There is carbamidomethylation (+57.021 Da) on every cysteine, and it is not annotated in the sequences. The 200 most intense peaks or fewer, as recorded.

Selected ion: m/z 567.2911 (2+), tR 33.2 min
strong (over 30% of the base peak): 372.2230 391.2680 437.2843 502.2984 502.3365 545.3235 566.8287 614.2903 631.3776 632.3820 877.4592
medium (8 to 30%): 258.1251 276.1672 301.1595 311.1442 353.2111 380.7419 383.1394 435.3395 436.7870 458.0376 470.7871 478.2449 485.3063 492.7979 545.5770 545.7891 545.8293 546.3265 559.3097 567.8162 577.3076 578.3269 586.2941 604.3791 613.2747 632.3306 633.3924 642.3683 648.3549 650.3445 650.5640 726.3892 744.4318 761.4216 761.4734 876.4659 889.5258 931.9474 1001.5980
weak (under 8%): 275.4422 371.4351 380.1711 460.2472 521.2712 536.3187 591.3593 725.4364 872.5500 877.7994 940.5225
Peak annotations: y4 at 478.2449, y5 at 577.3076, y6 at 648.3549, y7 at 761.4216, y8 at 876.4659, b2 at 258.1251, y5-18 at 559.3097, y7-18(2+) at 372.2230
First choice: AWDIAVATMR
Reliability: very likely
Theoretical neutral mass: 1132.5699 Da; Precursor mass error: -2.0 ppm; Matched intensity: 15%; Bond coverage: 5 of 9; Observed mass: 1132.568 Da

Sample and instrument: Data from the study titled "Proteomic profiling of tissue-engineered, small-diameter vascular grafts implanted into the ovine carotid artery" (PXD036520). Sample organism: Ovis aries. enzyme=trypsin. The instrument used was timsTOF Pro.